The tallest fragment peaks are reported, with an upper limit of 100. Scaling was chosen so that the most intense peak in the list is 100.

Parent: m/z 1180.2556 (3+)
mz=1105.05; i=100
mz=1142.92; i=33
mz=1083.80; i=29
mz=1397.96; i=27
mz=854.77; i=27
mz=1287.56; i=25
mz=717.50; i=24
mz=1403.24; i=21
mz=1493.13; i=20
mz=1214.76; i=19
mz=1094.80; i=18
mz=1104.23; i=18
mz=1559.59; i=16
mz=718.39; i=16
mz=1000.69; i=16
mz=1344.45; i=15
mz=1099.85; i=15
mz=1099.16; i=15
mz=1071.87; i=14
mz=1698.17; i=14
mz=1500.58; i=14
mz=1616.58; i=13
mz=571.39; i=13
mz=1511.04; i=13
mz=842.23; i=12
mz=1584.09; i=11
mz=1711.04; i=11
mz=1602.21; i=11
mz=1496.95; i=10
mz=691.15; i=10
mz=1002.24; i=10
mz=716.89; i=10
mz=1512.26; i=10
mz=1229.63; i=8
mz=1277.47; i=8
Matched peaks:
- 717.50: y5
- 854.77: y6
- 1071.87: b20++
- 1083.80: y8
- 1094.80: b10
- 1287.56: y22++
- 1397.96: y11
- 1493.13: b14
- 1500.58: y26++
- 1511.04: y12
Proposed peptide: DIPVDSPELKEVLGHSIAQLNAENDHPFYYK
Confidence: 0.90
Close rivals: none found
Modified residues: none | Formula: C160H240N40O51 | Calculated mass: 3537.7416 Da | Bond coverage: 9 of 30 | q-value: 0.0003 | Protein: Kininogen-1 (Kng1, O08677) | Species: Mus musculus | Observed mass: 3537.745 Da

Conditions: The sample was sourced from Mus musculus. Soleus muscle proteins, apparently split into soluble and insoluble fractions, tryptic digestion, LC-MS/MS data-dependent acquisition on LTQ Orbitrap Elite; Mascot search against UniProt, 1% FDR; label-free quantification in Progenesis. Protease: trypsin. The mass spectrometer used for acquisition was LTQ Orbitrap Elite. MS2 resolution: low (0.5 m/z tolerance).